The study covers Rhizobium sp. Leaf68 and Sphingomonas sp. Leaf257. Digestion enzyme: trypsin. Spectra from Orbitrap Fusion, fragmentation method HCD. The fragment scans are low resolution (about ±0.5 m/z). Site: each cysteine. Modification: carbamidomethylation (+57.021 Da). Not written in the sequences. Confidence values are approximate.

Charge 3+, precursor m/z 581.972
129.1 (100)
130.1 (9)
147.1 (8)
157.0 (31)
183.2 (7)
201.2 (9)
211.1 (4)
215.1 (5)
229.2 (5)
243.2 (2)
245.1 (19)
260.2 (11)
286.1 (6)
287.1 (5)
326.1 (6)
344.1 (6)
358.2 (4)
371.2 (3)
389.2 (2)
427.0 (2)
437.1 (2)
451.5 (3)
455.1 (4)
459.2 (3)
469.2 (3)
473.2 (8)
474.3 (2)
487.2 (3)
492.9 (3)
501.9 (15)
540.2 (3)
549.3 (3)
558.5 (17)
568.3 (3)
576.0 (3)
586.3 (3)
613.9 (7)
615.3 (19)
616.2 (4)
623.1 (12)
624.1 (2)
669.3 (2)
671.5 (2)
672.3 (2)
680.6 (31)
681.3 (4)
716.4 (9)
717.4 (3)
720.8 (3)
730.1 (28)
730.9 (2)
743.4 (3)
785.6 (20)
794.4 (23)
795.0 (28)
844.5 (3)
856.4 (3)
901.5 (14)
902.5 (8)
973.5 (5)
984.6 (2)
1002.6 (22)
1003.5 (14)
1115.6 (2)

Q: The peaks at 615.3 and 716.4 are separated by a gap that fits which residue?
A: gap=101.1; residue=threonine (T); residue mass=101.0

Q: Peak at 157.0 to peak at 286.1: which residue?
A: The distance between the peaks is 129.1, which fits the residue mass of glutamate (E), 129.0.

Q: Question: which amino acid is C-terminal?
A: K, lysine.

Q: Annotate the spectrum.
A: [(129.1, "a(2) or y(1)-18"), (147.1, "y(1)"), (157.0, "b(2)"), (243.2, "y(2)-17"), (260.2, "y(2)"), (286.1, "b(3)"), (371.2, "y(3)-18"), (389.2, "y(3)"), (501.9, "y(9)(2+)"), (558.5, "y(10)(2+)"), (615.3, "y(5)"), (616.2, "y(5)+i"), (623.1, "y(11)(2+)"), (680.6, "y(12)(2+)"), (716.4, "y(6)"), (717.4, "y(6)+i"), (730.1, "y(13)(2+)"), (785.6, "y(14)-18(2+)"), (794.4, "y(14)(2+)"), (844.5, "y(7)"), (901.5, "y(8)"), (902.5, "y(8)+i"), (984.6, "y(9)-18"), (1002.6, "y(9)"), (1003.5, "y(9)+i"), (1115.6, "y(10)")]

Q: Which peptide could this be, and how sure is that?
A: GVEVDEITGKTPEELK [secure, 99%]

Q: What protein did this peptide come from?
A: D-3-phosphoglycerate dehydrogenase (HKX05_09050, A0A7Y7UPE4, Sphingomonas sanguinis), residues 22 to 37; it is shared, with other genes numbering 4.